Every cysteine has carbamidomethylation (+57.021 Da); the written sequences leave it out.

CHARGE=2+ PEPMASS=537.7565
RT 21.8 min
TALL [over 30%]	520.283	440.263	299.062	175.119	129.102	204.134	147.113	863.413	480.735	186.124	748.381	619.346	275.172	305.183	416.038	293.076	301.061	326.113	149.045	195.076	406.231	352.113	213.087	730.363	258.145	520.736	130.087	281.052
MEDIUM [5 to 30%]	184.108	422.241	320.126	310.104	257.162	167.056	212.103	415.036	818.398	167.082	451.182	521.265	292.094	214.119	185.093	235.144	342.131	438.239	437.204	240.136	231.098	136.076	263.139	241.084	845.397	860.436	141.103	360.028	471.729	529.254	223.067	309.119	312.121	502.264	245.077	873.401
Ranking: {"NPDEVNTTGK": 0.99}
Modified residues: none | Precursor error: -0.4 ppm | Intensity explained: 39% | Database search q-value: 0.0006
Labelled peaks: y1-H2O = 129.102, y2 = 204.134, y1 = 147.113, y8 = 863.413, y9 2+ = 480.735, y2-H2O = 186.124, y7 = 748.381, y6 = 619.346, y3 = 305.183, b2-NH3 = 195.076, y4 = 406.231, y1-NH3 = 130.087, a2 = 184.108, b3-NH3 = 310.104, b2 = 212.103, int PDE = 342.131, y8-H2O = 845.397, y9-H2O 2+ = 471.729, b3-H2O = 309.119, y5-H2O = 502.264

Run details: Biological source: Bombyx mori. Experimental condition: material: whole animal; time: egg, freshly laid (white); stage: egg. Cleavage enzyme: trypsin. The instrument in this experiment was Orbitrap Exploris 480; ions were fragmented by HCD.